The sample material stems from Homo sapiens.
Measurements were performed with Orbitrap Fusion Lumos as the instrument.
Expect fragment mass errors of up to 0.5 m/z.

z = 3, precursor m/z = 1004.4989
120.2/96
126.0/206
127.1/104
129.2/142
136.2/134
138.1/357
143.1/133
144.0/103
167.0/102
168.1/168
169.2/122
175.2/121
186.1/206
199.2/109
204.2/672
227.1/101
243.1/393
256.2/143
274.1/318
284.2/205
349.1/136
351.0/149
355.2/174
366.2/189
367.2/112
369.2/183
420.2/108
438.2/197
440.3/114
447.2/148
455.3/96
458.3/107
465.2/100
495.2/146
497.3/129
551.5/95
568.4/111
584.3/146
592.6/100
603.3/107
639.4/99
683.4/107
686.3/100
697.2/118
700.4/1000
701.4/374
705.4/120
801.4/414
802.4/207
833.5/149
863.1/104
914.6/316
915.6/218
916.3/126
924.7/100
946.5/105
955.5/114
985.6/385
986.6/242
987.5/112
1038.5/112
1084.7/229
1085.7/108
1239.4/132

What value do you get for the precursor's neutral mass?
(m/z − 1.00728) × 3 = 3010.475 Da.

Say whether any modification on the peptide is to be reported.
Yes, report phosphorylation on S2.

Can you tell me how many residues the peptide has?
It contains 29 residues.

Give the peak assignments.
120.2	imm(F)
175.2	y1
199.2	b2-H3PO4
366.2	a3
438.2	b5-H3PO4
447.2	b4-H2O
465.2	b4
495.2	b6-H3PO4
603.3	y5
683.4	y6-NH3
700.4	y6
701.4	y6 13C
801.4	y7
802.4	y7 13C
914.6	y8
985.6	y9
986.6	y9 13C
1084.7	y10
1085.7	y10 13C

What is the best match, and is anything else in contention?
ES(ph)PAAGPEAAAAKPDLEELVALTPPSPFR - almost certain, 99%

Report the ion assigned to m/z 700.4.
The peak at m/z 700.4 belongs to y6, i.e. the last 6 residues (PPSPFR), charge 1+.

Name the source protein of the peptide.
Metabotropic glutamate receptor 5 (GRM5, P41594), residues 1142 to 1170.

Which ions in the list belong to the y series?
y1, y5, y6, y7, y8, y9 and y10.